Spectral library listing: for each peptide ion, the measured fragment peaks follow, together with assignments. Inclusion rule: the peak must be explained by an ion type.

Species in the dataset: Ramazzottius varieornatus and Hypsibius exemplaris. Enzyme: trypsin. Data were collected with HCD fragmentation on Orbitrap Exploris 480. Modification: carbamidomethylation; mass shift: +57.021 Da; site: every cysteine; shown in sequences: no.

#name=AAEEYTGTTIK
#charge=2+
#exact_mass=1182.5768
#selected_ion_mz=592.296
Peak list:
[129.102,69] <y1-H2O>
[130.087,102] <y1-NH3>
[136.076,359] <immonium Y>
[143.082,899] <b2>
[147.113,222] <y1>
[173.092,152] <internal AE-CO>
[201.087,232] <internal AE>
[231.098,90] <internal EE-CO>
[241.081,154] <internal EE-H2O>
[244.127,39] <a3>
[259.093,199] <internal EE>
[260.196,64] <y2>
[265.118,88] <internal YT>
[272.124,301] <b3>
[330.131,101] <internal AEE>
[361.245,110] <y3>
[392.214,50] <y7++>
[401.166,115] <b4>
[462.295,113] <y4>
[512.247,48] <y9-H2O++>
[519.315,498] <y5>
[620.363,803] <y6>
[765.417,58] <y7-H2O>
[783.425,1000] <y7>
[894.460,166] <y8-H2O>
[912.465,770] <y8>
[1023.503,199] <y9-H2O>
[1041.508,566] <y9>
[1112.537,74] <y10>
END
Probability correct: 99%

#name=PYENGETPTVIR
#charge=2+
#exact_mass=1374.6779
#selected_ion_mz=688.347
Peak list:
[175.119,165] <y1>
[233.129,985] <a2>
[261.123,516] <b2>
[288.205,58] <y2>
[390.168,235] <b3>
[504.206,58] <b4>
[585.376,386] <y5>
[679.342,59] <precursor-H2O++>
[679.838,105] <precursor-NH3++>
[686.423,401] <y6>
[815.459,147] <y7>
[872.485,451] <y8>
[969.505,89] <y9-NH3>
[986.528,698] <y9>
[1097.558,114] <y10-H2O>
[1098.551,190] <y10-NH3>
[1115.572,1000] <y10>
[1261.628,95] <y11-NH3>
[1278.629,361] <y11>
END
Probability correct: 99%